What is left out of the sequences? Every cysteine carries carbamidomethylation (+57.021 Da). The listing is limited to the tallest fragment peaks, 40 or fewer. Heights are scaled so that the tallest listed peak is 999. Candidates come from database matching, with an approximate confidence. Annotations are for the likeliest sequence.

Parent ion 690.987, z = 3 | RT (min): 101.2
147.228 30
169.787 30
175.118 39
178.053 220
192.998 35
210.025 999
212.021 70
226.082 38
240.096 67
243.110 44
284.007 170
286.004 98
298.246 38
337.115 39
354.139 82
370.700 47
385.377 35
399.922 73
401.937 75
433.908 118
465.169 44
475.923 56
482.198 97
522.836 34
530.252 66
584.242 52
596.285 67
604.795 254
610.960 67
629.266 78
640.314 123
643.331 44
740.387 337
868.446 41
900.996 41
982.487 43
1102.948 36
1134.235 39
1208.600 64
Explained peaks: 175.12 y1 +R, 530.25 y4 +SMH, 643.33 y5 +I, 740.39 y6 +P, 370.70 y6^2+, 868.45 y7 +Q, 982.49 y8 +N, 604.80 y10^2+ +PE, 640.31 y11^2+ +A, 240.10 b2 +[Gln->pyro-Glu]-QQ, 354.14 b3 +N, 482.20 b4 +Q, 629.27 b5 +F, 596.29 y10-17^2+, 337.12 b3-17, 465.17 b4-17
Ranked matches:
  [Gln->pyro-Glu]-QQNQFYAPENQPISMHR (0.99)
Chemical formula: C90H131N27O28S
Theoretical neutral mass: 2069.9378 Da
Explained intensity: 37%
Cleavages seen: 12 of 16
Precursor neutral mass: 2069.939 Da
Residues whose order the peaks leave open: Q1-Q2, P8-E9, S14-H16

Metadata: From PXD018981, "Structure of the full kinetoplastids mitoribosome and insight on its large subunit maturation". The study covers Leishmania tarentolae and Trypanosoma cruzi cruzi. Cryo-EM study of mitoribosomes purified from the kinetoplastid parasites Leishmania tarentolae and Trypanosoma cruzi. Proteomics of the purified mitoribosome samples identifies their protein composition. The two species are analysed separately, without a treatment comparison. The digesting enzyme was trypsin. The instrument used was Q Exactive.